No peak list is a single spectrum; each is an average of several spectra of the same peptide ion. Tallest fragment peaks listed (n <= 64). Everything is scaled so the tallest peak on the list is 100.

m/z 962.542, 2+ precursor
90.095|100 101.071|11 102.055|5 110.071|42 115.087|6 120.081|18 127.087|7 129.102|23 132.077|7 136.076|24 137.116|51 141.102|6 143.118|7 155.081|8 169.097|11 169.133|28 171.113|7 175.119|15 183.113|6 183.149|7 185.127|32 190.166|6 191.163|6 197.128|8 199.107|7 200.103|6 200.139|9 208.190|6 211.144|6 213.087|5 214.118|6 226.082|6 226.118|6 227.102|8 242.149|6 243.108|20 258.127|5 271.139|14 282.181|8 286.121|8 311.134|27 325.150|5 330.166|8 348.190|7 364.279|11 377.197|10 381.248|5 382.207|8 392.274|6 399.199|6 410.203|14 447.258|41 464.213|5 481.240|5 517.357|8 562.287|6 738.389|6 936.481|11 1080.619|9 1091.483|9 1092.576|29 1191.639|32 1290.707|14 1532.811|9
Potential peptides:
* K[+8.0142]VGVNQVVGVNLFDVYR[+10.0083] (99%)
Calculated monoisotopic mass: 1923.0697 Da
Intensity explained: 32%
Source protein: Phenylalanine--tRNA ligase beta subunit (pheT, P07395)
Peak annotations: 185.127 is y1 +R[+10.0083] | 348.190 is y2 +Y | 447.258 is y3 +V | 562.287 is y4 +D | 936.481 is y7 +NLF | 1092.576 is y9 +GV | 1191.639 is y10 +V | 1290.707 is y11 +V | 1532.811 is y13 +NQ | 392.274 is b4 | 208.190 is a2 | 364.279 is a4 | 271.139 is internal GVN | 399.199 is internal GVNQ | 101.071 is imm. Q | 120.081 is imm. F | 136.076 is imm. Y

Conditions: Taxonomy: Escherichia coli. Fragmented by HCD.